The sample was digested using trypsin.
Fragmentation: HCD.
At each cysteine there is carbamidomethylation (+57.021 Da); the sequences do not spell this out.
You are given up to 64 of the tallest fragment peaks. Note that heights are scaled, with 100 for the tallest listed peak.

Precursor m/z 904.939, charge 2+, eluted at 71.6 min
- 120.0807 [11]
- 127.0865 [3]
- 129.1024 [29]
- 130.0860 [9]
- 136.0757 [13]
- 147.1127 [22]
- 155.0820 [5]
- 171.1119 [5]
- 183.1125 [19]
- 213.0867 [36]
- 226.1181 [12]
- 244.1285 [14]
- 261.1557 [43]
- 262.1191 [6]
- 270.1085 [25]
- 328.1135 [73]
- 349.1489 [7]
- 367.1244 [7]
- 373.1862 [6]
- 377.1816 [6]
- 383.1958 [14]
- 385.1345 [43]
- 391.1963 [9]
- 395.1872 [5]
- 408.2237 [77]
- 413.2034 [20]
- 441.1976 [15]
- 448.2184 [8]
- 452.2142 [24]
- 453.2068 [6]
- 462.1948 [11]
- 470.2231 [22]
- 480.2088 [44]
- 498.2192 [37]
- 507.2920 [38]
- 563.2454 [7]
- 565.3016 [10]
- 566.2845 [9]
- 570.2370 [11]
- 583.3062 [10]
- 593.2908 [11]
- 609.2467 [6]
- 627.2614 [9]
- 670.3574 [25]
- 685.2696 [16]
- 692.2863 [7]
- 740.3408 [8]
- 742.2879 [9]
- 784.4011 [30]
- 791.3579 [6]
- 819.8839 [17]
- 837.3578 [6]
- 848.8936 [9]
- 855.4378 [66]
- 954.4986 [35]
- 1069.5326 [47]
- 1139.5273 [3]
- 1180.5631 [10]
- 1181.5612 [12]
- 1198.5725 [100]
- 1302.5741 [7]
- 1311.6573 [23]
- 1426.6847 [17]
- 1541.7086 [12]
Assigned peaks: {"1198.5725": "y10", "408.2237": "y3", "328.1135": "internal-PDD", "855.4378": "y7", "1069.5326": "y9", "480.2088": "b5-H2O", "385.1345": "internal-GPDD", "261.1557": "y2", "507.2920": "y4", "498.2192": "b5", "213.0867": "internal-PD", "954.4986": "y8", "784.4011": "y6", "129.1024": "y1-H2O", "270.1085": "internal-GPD", "670.3574": "y5", "1311.6573": "y11", "147.1127": "y1", "470.2231": "a5", "819.8839": "y14²⁺", "1426.6847": "y12", "685.2696": "internal-PDDIED", "441.1976": "internal-PDDI", "383.1958": "b4", "244.1285": "y2-NH3", "136.0757": "imm. Y", "1541.7086": "y13", "1181.5612": "y10-H2O isotope", "593.2908": "b6-H2O", "570.2370": "internal-PDDIE", "120.0807": "imm. F", "1180.5631": "y10-H2O", "130.0860": "y1-NH3", "391.1963": "y3-NH3", "448.2184": "internal-VANY", "740.3408": "b7", "1302.5741": "b12", "349.1489": "internal-ANY", "377.1816": "internal-NYV", "837.3578": "b8-H2O", "262.1191": "internal-FN", "171.1119": "b2", "155.0820": "internal-GP", "127.0865": "internal-GP-CO", "1139.5273": "b11"}
Candidate peptides: {"LGPDDIEDVANYVFNK": "99%"}
Modified residues: none; Molecular formula: C81H121N19O28; Calculated mass: 1807.8628 Da; Share of listed intensity explained: 85%; Cleavages seen: 14 of 15; Neutral mass: 1807.863 Da; Residues the ladder does not order: L1-G2